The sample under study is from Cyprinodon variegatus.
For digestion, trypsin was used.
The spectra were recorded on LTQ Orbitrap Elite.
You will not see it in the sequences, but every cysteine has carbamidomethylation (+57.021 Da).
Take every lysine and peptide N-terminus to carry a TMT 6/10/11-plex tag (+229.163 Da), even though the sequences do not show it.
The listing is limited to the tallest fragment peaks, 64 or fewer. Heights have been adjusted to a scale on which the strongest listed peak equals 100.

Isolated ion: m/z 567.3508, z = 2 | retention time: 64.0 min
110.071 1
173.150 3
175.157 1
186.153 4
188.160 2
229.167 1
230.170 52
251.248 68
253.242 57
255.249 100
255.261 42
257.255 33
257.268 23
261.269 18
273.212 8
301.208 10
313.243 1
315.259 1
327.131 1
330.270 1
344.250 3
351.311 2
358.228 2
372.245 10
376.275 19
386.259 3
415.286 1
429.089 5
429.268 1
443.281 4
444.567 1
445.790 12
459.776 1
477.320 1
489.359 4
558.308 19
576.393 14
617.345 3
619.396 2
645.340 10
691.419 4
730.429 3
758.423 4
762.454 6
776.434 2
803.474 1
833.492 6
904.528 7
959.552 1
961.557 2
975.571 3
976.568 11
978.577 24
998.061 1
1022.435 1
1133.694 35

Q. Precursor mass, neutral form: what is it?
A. The calculation (m/z − 1.00728) × 2 returns 1132.687 Da.

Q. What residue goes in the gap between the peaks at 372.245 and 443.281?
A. A gap of 71.036 fits alanine (A), residue mass 71.037.

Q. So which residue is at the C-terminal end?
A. Lysine (K).

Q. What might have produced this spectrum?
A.
1) AAADSIK (0.99)

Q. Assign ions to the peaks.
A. 230.170 (whole tag) | 273.212 (a1) | 301.208 (b1) | 344.250 (a2) | 372.245 (b2) | 376.275 (y1) | 415.286 (a3) | 443.281 (b3) | 489.359 (y2) | 558.308 (b4) | 576.393 (y3) | 617.345 (a5) | 645.340 (b5) | 691.419 (y4) | 730.429 (a6) | 758.423 (b6) | 762.454 (y5) | 833.492 (y6) | 1133.694 (parent)

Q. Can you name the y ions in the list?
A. y1, y2, y3, y4, y5 and y6.

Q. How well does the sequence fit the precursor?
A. Calc. m/z 567.3502, error +1.1 ppm.

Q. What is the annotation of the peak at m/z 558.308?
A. For m/z 558.308, the assignment is b4: the first 4 residues (AAAD), charge 1+.